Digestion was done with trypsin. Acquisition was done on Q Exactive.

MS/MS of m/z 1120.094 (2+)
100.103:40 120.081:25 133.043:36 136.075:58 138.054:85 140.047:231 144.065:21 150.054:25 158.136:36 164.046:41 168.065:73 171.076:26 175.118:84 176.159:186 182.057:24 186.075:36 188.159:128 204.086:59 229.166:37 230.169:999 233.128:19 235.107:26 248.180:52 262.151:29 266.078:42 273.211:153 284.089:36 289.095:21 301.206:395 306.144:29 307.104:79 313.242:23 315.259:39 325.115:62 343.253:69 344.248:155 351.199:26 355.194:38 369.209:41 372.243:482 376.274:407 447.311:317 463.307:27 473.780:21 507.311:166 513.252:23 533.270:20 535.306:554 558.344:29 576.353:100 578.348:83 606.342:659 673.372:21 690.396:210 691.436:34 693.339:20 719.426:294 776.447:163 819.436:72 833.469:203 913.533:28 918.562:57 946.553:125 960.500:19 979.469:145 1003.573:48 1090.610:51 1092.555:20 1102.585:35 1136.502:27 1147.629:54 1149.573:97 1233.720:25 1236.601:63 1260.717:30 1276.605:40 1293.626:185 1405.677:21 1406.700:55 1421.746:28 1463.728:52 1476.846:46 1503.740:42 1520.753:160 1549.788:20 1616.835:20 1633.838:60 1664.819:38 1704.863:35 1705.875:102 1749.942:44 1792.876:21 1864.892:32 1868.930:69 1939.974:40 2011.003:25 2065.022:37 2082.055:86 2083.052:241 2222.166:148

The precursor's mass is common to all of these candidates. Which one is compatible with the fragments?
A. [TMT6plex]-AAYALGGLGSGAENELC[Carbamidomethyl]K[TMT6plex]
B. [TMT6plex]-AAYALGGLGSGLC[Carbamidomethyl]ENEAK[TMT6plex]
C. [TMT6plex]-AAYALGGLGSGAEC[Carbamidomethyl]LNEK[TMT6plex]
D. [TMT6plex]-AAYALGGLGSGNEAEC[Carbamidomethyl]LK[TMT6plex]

The answer is B. Number of matched b and y ions: 21 for A, 29 for B, 21 for C and 21 for D.

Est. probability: 0.99
Identified fragments: 133.04 (immonium C(cam)); 136.08 (immonium Y); 230.17 (intact tag); 235.11 (int AY); 273.21 (a1); 301.21 (b1); 306.14 (int AYA); 344.25 (a2); 372.24 (b2); 376.27 (y1); 447.31 (y2); 507.31 (a3); 535.31 (b3); 558.34 (y3-H2O); 576.35 (y3); 578.35 (a4); 606.34 (b4); 673.37 (y4-NH3); 690.40 (y4); 691.44 (a5); 719.43 (b5); 776.45 (b6); 819.44 (y5); 833.47 (b7); 918.56 (a8); 946.55 (b8); 979.47 (y6); 1003.57 (b9); 1090.61 (b10); 1092.56 (y7); 1147.63 (b11); 1149.57 (y8); 1236.60 (y9); 1260.72 (b12); 1276.61 (y10-NH3); 1293.63 (y10); 1406.70 (y11); 1463.73 (y12); 1520.75 (y13); 1549.79 (b14); 1633.84 (y14); 1704.86 (y15); 1792.88 (b16)